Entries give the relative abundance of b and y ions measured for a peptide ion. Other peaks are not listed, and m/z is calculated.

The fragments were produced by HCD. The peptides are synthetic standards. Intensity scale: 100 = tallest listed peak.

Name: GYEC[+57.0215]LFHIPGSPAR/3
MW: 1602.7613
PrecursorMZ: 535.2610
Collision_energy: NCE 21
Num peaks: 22
221.092 29 b2
292.661 20 y6^2
343.209 3 y3
349.203 2 y7^2
350.135 6 b3
417.733 6 y8^2
454.192 4 b7^2
487.262 5 y5
491.267 14 y9^2
510.165 2 b4
510.734 4 b8^2
547.809 11 y10^2
559.260 1 b9^2
584.315 37 y6
623.249 3 b5
627.824 53 y11^2
631.287 1 b11^2
692.346 100 y12^2
697.399 2 y7
770.318 1 b6
907.377 6 b7
1020.461 5 b8

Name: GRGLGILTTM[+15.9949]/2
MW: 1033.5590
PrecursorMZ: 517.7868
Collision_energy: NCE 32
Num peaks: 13
166.053 100 y1
214.130 4 b2
267.101 84 y2
334.216 3 b7^2
368.149 17 y3
384.235 4 b4
384.740 3 b8^2
441.257 6 b5
481.233 6 y4
554.341 47 b6
667.425 77 b7
768.473 54 b8
869.520 29 b9

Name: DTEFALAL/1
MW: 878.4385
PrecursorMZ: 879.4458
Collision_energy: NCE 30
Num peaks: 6
203.139 37 y2
217.082 34 b2
346.124 56 b3
493.193 56 b4
564.230 100 b5
677.314 82 b6

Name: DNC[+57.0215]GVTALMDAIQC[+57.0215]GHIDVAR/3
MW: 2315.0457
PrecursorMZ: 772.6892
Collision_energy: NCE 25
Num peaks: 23
175.119 3 y1
230.077 6 b2
345.224 2 y3
390.108 10 b3
447.129 10 b4
460.251 4 y4
546.198 12 b5
584.798 1 y10^2
620.317 6 y11^2
647.245 2 b6
677.830 8 y12^2
718.282 2 b7
743.350 26 y13^2
799.893 30 y14^2
835.411 31 y15^2
885.935 100 y16^2
927.447 5 y8
935.469 11 y17^2
963.980 44 y18^2
1043.995 16 y19^2
1055.505 7 y9
1168.589 3 y10
1354.653 2 y12

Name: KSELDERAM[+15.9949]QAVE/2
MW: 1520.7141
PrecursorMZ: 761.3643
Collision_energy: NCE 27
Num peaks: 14
148.060 4 y1
216.134 4 b2
247.129 9 y2
345.177 4 b3
573.288 13 b5
602.785 22 b10^2
638.304 74 b11^2
687.838 100 b12^2
949.441 13 y8
1064.468 9 y9
1076.504 4 b9
1177.552 4 y10
1306.594 4 y11
1393.626 13 y12

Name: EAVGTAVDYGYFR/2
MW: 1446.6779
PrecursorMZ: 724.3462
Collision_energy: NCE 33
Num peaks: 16
175.119 15 y1
201.087 67 b2
300.155 7 b3
322.187 9 y2
357.177 3 b4
458.225 2 b5
485.251 6 y3
529.262 2 b6
542.272 27 y4
705.336 100 y5
820.362 72 y6
919.431 59 y7
990.468 53 y8
1091.516 23 y9
1148.537 80 y10
1247.605 12 y11